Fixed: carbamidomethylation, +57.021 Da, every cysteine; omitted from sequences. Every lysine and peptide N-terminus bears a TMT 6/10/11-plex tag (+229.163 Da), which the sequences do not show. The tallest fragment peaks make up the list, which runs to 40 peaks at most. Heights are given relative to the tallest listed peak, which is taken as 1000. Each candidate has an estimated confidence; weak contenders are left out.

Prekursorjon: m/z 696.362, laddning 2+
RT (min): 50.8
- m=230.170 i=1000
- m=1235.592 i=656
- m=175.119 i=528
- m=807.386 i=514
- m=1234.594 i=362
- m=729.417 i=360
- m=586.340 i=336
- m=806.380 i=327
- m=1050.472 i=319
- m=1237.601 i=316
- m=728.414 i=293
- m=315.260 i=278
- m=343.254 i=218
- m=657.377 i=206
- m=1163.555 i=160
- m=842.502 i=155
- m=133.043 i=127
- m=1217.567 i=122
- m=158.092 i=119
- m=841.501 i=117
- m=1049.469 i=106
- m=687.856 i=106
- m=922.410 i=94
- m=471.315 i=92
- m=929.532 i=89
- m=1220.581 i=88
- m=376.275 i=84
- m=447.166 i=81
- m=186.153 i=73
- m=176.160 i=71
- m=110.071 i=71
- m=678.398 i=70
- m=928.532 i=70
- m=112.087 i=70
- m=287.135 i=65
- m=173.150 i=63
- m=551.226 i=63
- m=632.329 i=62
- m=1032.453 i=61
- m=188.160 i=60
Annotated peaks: 230.170 -> cleaved tag | 175.119 -> y1 | 586.340 -> b3 | 806.380 -> y7 | 728.414 -> b5 | 315.260 -> a1 | 343.254 -> b1 | 657.377 -> b4 | 133.043 -> C(cam) immonium | 158.092 -> y1-NH3 | 841.501 -> b6 | 1049.469 -> y9 | 471.315 -> b2 | 447.166 -> y3-NH3 | 928.532 -> b7 | 112.087 -> R-NH3 immonium | 287.135 -> y2-NH3 | 551.226 -> y4
Sequence: IQDAALSCER [0.99]
Modifications: only the fixed ones | Calculated monoisotopic mass: 1390.7078 Da | Matched intensity: 51% | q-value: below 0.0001 | Observed mass: 1390.709 Da | Stretches of unproven order: C8-E9

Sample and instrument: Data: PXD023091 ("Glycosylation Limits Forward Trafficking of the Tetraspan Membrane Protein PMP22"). The sample analysed here came from Homo sapiens. Sample conditions: strain: HEK293; material: cell lysate; treatment: anti-myc co-immunoprecipitation (PMP22 bait); extract: anti-myc immunoprecipitate; method: TMT 6-plex, MudPIT LC-MS/MS. Proteins were digested with trypsin. The spectra were recorded with HCD fragmentation.